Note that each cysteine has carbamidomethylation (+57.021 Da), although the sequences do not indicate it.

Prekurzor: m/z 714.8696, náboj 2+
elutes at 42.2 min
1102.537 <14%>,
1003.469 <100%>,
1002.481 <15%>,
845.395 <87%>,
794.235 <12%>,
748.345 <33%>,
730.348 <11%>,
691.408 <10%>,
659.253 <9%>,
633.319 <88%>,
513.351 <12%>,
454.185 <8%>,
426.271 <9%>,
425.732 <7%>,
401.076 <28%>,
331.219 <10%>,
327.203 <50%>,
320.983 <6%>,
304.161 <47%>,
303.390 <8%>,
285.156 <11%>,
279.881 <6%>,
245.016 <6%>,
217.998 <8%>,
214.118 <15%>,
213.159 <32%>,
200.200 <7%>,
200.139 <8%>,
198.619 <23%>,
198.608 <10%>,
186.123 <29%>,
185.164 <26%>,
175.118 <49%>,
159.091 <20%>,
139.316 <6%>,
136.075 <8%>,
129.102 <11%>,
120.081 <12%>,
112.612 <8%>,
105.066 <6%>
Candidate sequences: {"LVNVASPN(deam)TIDER": "very high"}
PTMs: deamidation on N8
Molecular formula: C60H101N17O23
Share of listed intensity explained: 68%
Observed mass: 1427.725 Da
Peak labels: y1 175.118, a2 185.164, int(VN-CO) 186.123, b2 213.159, int(VN) 214.118, int(NVA) 285.156, y2 304.161, b3 327.203, b4 426.271, y5 633.319, y6 748.345, y7 845.395, y9 1003.469, y10 1102.537

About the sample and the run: Organism(s): Schistosoma mansoni. Experimental condition: material: esophageal fragment of adult worm; time: adult, 45 days after mouse infection. Proteolysis: trypsin. The experiment used Q Exactive HF as its mass spectrometer.